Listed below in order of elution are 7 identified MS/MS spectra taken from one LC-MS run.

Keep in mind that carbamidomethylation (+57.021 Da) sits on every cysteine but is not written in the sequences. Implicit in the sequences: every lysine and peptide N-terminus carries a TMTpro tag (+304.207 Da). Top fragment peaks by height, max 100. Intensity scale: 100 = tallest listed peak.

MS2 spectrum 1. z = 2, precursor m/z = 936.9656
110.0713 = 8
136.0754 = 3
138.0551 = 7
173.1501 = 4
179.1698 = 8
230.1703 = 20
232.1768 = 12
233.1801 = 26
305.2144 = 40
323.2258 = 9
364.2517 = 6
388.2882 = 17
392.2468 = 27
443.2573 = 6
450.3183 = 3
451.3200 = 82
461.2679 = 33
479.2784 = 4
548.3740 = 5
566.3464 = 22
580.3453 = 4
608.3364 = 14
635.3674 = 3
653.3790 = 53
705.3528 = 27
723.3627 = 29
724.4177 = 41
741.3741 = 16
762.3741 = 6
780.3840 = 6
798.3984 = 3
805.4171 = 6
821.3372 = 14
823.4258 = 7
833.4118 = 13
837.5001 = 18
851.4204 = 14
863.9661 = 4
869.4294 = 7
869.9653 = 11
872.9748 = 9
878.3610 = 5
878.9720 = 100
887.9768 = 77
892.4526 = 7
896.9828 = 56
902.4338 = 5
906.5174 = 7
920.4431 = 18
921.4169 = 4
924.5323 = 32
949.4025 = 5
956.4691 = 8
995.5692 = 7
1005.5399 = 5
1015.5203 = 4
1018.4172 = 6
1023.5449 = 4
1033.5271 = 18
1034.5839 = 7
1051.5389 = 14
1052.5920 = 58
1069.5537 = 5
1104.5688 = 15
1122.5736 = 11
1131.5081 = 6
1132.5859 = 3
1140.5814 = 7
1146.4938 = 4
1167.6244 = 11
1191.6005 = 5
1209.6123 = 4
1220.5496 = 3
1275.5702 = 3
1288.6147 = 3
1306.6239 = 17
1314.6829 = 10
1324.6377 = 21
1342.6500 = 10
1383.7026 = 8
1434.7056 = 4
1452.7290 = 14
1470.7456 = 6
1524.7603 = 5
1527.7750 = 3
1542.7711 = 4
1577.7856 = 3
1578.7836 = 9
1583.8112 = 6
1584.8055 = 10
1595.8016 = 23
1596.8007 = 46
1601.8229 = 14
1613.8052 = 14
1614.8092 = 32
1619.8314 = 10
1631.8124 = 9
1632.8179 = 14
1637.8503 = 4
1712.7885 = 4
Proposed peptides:
1. SS(ph)FDGASLASDK (99%)
Marked peaks:
y1	451.3200
parent-H3PO4++	887.9768
y8	1052.5920
y3	653.3790
y4	724.4177
intact tag	305.2144
b2-H3PO4	461.2679
y6	924.5323
b4-H3PO4	723.3627
b1	392.2468
y2	566.3464
b11-H3PO4	1324.6377
y5	837.5001
b6-H3PO4	851.4204
b4	821.3372
b8-H3PO4	1051.5389
b3-H3PO4	608.3364
y9	1167.6244
b9-H3PO4	1122.5736
y10	1314.6829
y11-H3PO4	1383.7026
y7	995.5692
y8-H2O	1034.5839
y6-H2O	906.5174
b5-H3PO4	780.3840
b7-H2O	1018.4172
b8-H2O	1131.5081
a1	364.2517
b5	878.3610
b6	949.4025
b10-H3PO4	1209.6123
b9	1220.5496
y3-H2O	635.3674

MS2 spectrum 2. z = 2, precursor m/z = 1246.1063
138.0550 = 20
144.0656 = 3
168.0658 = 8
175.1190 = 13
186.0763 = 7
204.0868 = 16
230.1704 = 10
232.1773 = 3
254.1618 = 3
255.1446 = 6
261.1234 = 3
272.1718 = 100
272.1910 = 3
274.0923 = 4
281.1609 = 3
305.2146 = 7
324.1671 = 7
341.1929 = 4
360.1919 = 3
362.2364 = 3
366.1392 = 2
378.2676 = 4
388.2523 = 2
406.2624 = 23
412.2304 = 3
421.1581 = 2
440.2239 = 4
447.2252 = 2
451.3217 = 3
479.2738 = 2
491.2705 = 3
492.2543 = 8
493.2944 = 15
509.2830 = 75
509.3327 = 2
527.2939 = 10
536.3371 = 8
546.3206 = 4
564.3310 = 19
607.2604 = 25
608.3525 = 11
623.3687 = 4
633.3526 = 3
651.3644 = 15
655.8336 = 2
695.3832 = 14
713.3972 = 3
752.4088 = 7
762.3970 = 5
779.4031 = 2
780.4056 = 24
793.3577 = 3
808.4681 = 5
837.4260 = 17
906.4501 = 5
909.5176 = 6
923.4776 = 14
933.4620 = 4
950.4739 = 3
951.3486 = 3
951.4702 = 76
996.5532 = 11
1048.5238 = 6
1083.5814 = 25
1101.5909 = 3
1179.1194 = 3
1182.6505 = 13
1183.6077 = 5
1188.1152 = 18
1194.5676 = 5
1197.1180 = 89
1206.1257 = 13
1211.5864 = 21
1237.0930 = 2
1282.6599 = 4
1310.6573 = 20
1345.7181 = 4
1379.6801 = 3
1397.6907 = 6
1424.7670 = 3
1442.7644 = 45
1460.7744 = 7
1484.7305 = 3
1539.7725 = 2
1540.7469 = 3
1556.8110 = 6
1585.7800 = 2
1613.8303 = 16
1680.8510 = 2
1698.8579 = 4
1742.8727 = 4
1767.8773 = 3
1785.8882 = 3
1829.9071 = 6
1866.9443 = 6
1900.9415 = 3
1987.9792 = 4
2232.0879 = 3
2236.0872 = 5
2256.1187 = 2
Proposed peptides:
1. TSASEGNPYVSSTLSVPAS(ph)PR (99%)
Marked peaks:
y2	272.1718
parent-H3PO4++	1197.1180
b7	951.4702
y5-H3PO4	509.2830
y14-H3PO4	1442.7644
y5	607.2604
y11-H3PO4	1083.5814
b5	780.4056
b1	406.2624
b9	1211.5864
b10	1310.6573
b3	564.3310
b6	837.4260
y16-H3PO4	1613.8303
b2	493.2944
b4	651.3644
a7	923.4776
y7-H3PO4	695.3832
y1	175.1190
y12-H3PO4	1182.6505
y10-H3PO4	996.5532
y6-H3PO4	608.3525
a3	536.3371
intact tag	305.2146
a5	752.4088
b16-H2O	1866.9443
b8	1048.5238
y9-H3PO4	909.5176
y2-NH3	255.1446
b11	1397.6907
y15-H3PO4	1556.8110
y18-H3PO4	1829.9071
y8-H3PO4	808.4681
y8	906.4501
b5-H2O	762.3970
b9-NH3	1194.5676
y13-H3PO4	1345.7181
y20-H3PO4	1987.9792
b7-H2O	933.4620
y3-H3PO4	341.1929
b14	1698.8579
a10	1282.6599
b3-H2O	546.3206
a1	378.2676
a4	623.3687
y17-H3PO4	1742.8727
b15-H2O	1767.8773
b12	1484.7305
y14	1540.7469
b15	1785.8882
y7	793.3577
y2-H2O	254.1618
internal PYV	360.1919
b4-H2O	633.3526
y19-H3PO4	1900.9415
y4-H3PO4	412.2304
internal PY	261.1234
b11-H2O	1379.6801
internal PYVS	447.2252
b14-H2O	1680.8510
y3-H2O	421.1581
parent-H2O++	1237.0930
b13	1585.7800

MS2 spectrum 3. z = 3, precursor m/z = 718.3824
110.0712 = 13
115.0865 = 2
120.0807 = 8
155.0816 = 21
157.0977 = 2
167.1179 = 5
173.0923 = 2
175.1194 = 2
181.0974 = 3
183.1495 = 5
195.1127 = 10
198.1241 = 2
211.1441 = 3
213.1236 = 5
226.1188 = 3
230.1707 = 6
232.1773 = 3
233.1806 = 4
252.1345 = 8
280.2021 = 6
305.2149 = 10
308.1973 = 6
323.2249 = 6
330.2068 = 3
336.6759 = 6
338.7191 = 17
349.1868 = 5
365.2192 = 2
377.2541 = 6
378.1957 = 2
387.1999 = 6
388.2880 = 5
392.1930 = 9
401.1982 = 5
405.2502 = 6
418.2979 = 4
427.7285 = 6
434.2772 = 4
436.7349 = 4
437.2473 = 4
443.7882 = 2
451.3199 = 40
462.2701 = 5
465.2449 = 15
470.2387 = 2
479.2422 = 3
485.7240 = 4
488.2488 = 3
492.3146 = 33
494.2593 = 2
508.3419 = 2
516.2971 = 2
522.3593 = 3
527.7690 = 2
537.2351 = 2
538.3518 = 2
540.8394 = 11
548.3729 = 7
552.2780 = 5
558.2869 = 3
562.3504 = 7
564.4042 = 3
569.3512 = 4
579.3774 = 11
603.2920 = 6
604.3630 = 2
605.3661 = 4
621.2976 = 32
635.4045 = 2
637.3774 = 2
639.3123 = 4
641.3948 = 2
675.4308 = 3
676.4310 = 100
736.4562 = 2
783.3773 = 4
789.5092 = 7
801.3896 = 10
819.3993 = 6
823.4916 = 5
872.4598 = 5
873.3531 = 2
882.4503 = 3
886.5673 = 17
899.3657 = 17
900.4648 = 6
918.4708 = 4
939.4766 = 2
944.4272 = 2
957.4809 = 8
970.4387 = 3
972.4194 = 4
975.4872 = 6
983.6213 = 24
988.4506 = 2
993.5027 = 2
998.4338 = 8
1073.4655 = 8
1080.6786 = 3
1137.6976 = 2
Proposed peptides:
1. CSS(ph)PTVGPPPLPQK (98%)
Marked peaks:
y3	676.4310
y1	451.3199
y6++	492.3146
b3-H3PO4	621.2976
y6	983.6213
internal GP	155.0816
y3++	338.7191
y5	886.5673
b5-H2O	899.3657
b1	465.2449
y2	579.3774
y7++	540.8394
internal PP	195.1127
intact tag	305.2149
b7	1073.4655
internal GPP	252.1345
b6-H2O	998.4338
y4	789.5092
y2-NH3	562.3504
b7-H3PO4	975.4872
internal PPL	308.1973
b5-H3PO4	819.3993
internal PPPL	405.2502
internal PL-CO	183.1495
internal GPPP	349.1868
internal PP-CO	167.1179
b2	552.2780
y8++	569.3512
b6-H3PO4	918.4708
a1	437.2473
internal PQ	226.1188
y7	1080.6786
y3-NH3++	330.2068
internal PL	211.1441
internal PQ-CO	198.1241
internal VG	157.0977
y5++	443.7882
y8	1137.6976

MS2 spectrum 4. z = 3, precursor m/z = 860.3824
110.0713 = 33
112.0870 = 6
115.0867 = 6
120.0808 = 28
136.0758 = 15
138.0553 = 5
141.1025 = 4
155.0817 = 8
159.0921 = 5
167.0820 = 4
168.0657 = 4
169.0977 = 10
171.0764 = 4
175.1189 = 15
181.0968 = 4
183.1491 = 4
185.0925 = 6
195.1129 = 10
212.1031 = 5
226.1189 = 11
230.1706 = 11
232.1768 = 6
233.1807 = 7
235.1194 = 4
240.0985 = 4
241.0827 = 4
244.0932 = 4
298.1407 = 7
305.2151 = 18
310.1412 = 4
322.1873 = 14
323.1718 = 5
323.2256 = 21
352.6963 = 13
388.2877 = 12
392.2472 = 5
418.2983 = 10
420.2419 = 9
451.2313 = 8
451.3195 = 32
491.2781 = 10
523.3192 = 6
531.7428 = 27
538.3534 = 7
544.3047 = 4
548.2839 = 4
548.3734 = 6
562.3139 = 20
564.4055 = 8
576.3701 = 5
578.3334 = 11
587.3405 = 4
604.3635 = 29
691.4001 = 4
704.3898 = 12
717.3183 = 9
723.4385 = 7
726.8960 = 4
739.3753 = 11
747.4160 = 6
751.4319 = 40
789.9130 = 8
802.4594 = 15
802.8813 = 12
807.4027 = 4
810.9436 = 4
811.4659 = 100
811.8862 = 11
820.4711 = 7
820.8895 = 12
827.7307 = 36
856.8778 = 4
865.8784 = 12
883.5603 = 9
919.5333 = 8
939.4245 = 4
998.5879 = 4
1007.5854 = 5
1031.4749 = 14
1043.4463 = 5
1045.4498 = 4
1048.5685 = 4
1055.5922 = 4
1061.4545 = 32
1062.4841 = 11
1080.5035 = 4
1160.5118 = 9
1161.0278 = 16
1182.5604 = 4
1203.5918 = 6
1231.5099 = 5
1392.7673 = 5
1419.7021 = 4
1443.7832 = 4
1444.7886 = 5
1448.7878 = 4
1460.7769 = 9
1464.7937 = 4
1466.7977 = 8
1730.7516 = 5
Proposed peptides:
1. DALFPAEGGAADCES(ph)PREFR (90%)
Marked peaks:
b4	751.4319
parent-H3PO4+++	827.7307
b3	604.3635
immonium F	120.0808
y8-H3PO4++	531.7428
intact tag	305.2151
y1	175.1189
y2	322.1873
y19-H3PO4++	1031.4749
y5++	352.6963
y5	704.3898
y16-H3PO4++	865.8784
y8-H3PO4	1062.4841
y3++	226.1189
b2	491.2781
b1	420.2419
y13-H3PO4++	717.3183
y3	451.2313
internal PAE	298.1407
a4	723.4385
immonium R-NH3	112.0870
a3	576.3701
a1	392.2472
y16-H3PO4	1730.7516
b12	1419.7021
y17-H3PO4++	939.4245
internal EGG	244.0932
b7	1048.5685
b18-H3PO4++	1080.5035

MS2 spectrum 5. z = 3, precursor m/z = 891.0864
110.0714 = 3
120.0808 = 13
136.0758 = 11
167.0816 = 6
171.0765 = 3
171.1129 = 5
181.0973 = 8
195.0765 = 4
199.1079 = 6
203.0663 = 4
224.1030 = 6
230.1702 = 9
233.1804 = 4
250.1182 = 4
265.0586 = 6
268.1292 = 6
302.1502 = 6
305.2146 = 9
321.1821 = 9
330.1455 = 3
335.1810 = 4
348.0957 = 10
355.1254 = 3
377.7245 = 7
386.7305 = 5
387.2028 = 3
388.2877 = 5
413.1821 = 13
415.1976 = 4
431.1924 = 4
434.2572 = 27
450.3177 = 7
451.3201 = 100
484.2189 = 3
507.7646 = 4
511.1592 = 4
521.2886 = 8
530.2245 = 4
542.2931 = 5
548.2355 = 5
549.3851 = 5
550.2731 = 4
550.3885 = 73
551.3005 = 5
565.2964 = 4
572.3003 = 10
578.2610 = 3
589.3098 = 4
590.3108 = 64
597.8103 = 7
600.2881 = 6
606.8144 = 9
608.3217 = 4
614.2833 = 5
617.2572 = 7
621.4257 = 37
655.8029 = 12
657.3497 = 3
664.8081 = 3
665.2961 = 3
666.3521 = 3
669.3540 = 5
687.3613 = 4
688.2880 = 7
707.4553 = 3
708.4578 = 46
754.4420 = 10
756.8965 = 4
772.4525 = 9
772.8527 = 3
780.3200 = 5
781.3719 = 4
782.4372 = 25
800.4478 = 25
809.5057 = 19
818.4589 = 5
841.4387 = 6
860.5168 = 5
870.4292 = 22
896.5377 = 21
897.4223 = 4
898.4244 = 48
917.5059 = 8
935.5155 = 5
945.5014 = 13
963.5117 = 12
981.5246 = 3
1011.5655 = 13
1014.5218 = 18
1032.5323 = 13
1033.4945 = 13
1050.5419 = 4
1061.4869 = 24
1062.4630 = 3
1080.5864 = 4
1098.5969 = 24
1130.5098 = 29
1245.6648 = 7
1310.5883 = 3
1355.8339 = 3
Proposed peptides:
1. ESS(ph)PLYS(ph)PTFSDSTSAVK (90%)
2. ESS(ph)PLYSPT(ph)FSDSTSAVK (10%)
Same sequence; the site is what is uncertain.
Marked peaks (best match):
y1	451.3201
y2	550.3885
b3-H3PO4	590.3108
b5	898.4244
y4	708.4578
y3	621.4257
b7-H3PO4	1130.5098
b1	434.2572
b5-H3PO4	800.4478
b6	1061.4869
y8	1098.5969
a5	870.4292
y6	896.5377
y5	809.5057
y7	1011.5655
a6	1033.4945
immonium F	120.0808
b6-H3PO4	963.5117
immonium Y	136.0758
intact tag	305.2146
internal PT-H2O	181.0973
b2	521.2886
b3	688.2880
y9	1245.6648
internal PT	199.1079
internal S(ph)P	265.0586
internal PTFSD	548.2355
internal AV	171.1129
b4-H3PO4	687.3613
y8-H2O	1080.5864
internal SD	203.0663
y12-H3PO4++	756.8965

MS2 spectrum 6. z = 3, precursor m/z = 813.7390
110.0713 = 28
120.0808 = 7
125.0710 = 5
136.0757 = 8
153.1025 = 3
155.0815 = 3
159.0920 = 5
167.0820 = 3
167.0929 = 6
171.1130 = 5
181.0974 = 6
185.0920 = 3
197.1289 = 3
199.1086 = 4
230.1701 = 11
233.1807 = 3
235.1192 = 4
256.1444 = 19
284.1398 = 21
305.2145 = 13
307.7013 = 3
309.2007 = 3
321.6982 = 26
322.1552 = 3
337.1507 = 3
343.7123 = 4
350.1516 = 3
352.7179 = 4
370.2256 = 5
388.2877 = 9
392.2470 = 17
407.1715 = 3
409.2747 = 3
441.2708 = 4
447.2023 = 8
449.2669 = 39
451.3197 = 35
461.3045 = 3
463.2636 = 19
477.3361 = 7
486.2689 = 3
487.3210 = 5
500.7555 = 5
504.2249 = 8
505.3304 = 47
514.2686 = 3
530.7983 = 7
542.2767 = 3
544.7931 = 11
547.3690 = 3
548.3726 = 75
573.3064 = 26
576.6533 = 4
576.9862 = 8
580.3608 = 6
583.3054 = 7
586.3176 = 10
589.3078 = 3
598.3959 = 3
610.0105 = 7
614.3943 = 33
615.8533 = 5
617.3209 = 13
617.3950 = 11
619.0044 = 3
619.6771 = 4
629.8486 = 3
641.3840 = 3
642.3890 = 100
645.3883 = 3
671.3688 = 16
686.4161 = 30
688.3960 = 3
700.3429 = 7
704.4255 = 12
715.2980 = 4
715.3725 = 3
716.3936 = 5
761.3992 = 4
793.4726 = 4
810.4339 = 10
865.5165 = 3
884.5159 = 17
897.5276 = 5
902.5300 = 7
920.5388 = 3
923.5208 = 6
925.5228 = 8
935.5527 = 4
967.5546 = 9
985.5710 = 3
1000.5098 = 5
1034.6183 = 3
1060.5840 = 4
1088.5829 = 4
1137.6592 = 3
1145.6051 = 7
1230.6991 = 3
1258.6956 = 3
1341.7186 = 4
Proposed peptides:
1. SLHPWYGIT(ph)PTSS(ph)PK (99%)
Marked peaks:
b3	642.3890
y2	548.3726
b2	505.3304
y1	451.3197
a3	614.3943
immonium H	110.0713
b3++	321.6982
b7++	573.3064
internal PW	284.1398
b5++	463.2636
internal PW-CO	256.1444
b1	392.2470
b9-H3PO4++	671.3688
intact tag	305.2145
y4-H3PO4	704.4255
b6++	544.7931
y3-H3PO4	617.3950
immonium Y	136.0757
internal PWY	447.2023
internal PWYG	504.2249
b5	925.5228
y6-H3PO4	902.5300
a2	477.3361
b7	1145.6051
internal PT-H2O	181.0974
a5	897.5276
b4++	370.2256
y6	1000.5098
immonium W	159.0920
y6++	500.7555
b2-H2O	487.3210
internal GI	171.1130
b6	1088.5829
a6	1060.5840
b9-H3PO4	1341.7186
internal PT	199.1086
internal HP	235.1192
y4-H3PO4++	352.7179
internal WY-CO	322.1552
b8++	629.8486
y7-H3PO4++	542.2767
y3-H3PO4++	309.2007
a8	1230.6991
internal WYG	407.1715
y3	715.3725
b8	1258.6956
internal WY	350.1516

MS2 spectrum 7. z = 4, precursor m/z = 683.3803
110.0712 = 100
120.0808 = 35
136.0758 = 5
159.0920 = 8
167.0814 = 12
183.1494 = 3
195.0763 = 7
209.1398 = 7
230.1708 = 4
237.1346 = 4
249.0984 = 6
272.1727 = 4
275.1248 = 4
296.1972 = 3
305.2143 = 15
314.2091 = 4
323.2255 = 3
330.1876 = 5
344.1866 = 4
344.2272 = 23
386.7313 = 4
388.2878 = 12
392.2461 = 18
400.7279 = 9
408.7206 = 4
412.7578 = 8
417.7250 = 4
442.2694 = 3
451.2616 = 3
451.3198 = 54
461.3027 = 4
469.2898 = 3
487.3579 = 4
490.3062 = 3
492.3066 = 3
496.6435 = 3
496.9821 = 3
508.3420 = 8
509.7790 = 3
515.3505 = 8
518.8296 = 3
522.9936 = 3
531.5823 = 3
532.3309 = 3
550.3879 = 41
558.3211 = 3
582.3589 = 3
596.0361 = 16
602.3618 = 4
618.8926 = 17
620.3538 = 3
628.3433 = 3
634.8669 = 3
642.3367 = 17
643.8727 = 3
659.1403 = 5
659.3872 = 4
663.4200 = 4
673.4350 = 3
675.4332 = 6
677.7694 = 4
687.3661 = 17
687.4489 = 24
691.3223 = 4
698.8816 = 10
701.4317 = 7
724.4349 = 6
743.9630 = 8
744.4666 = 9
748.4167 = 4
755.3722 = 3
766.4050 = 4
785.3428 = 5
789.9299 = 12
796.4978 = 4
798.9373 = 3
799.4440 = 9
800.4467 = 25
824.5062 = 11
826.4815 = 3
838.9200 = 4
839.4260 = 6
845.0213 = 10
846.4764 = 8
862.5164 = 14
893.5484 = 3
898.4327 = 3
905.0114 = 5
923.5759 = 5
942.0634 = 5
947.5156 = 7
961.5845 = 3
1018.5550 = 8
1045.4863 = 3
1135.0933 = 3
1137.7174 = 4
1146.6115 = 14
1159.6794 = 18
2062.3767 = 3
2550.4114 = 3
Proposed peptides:
1. SPS(ph)ELFAQHIVTIVHHVK (95%)
2. S(ph)PSELFAQHIVTIVHHVK (5%)
Same sequence; the site is what is uncertain.
Marked peaks (best match):
immonium H	110.0712
y1	451.3198
y2	550.3879
immonium F	120.0808
b5-H3PO4	800.4467
y3	687.4489
y3++	344.2272
b1	392.2461
b9-H3PO4++	642.3367
b4-H3PO4	687.3661
y8++	618.8926
intact tag	305.2143
b8-H3PO4	1146.6115
y4	824.5062
b10-H3PO4++	698.8816
y10++ 13C	744.4666
y10++	743.9630
b7-H3PO4	1018.5550
y4++	412.7578
internal VH-CO	209.1398
b6-H3PO4	947.5156
y9++	675.4332
b12-NH3++	839.4260
b14-H3PO4++	905.0114
y5	923.5759
b4	785.3428
b12-H2O++	838.9200
internal VH	237.1346
y7	1137.7174
internal HH	275.1248
b11-H3PO4++	748.4167
internal IVT	314.2091
a2	461.3027
b9++	691.3223
b6	1045.4863
b12-H3PO4++	798.9373
b3-H3PO4	558.3211
internal IVT-H2O	296.1972
y6++	518.8296
b5	898.4327

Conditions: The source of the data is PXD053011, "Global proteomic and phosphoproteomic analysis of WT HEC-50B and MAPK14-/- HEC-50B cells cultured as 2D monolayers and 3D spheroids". organism=Homo sapiens. The sample: strain: HEC-50B; material: cells; time: 12 days culture; extract: phosphopeptides (Fe-NTA enrichment); mixed conditions: wild type and MAPK14 knockout, 2D monolayer and 3D spheroid; fraction: 2. Proteolysis: trypsin. MS instrument: Orbitrap Exploris 480 | fragmentation: HCD.